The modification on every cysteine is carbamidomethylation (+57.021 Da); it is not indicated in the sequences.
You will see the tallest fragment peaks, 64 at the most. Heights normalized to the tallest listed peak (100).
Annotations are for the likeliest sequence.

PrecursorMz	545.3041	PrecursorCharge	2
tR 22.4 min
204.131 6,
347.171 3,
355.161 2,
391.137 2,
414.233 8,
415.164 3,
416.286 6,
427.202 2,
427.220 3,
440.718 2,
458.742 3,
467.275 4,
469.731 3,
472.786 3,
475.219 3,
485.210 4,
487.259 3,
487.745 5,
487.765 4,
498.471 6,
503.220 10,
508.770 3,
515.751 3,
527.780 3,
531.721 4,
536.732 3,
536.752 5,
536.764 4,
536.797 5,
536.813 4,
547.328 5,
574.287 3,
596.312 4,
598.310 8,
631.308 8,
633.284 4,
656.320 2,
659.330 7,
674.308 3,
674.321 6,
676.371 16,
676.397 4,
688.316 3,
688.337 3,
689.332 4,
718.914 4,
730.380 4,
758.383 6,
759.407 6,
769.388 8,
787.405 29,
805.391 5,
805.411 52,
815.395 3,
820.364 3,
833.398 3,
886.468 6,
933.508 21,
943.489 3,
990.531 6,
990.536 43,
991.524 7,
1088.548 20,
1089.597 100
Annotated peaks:
y2	204.131
b4	414.233
y4	416.286
y8-NH3 2+	458.742
y9-NH3 2+	487.259
EEML internal	503.220
precursor-NH3 2+	536.797
y5	547.328
b6	674.321
y6	676.371
a7	759.407
b7-H2O	769.388
b7	787.405
y7	805.411
b8	886.468
y8	933.508
b9	943.489
y9	990.531
precursor	1089.597
Leading candidate: VGKEEMLVGK
Confidence: 99%
Lower-ranked matches: none
Calculated monoisotopic mass: 1088.5900 Da | Bond coverage: 9 of 9 | Neutral mass: 1088.594 Da

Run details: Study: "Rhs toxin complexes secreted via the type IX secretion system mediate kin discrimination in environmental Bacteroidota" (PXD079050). The sample originates from Chryseobacterium nematophagum. Experimental condition: material: culture supernatant (secreted proteins); time: overnight culture; extract: TCA precipitation. Cleavage enzyme: trypsin. For these measurements the instrument was timsTOF HT.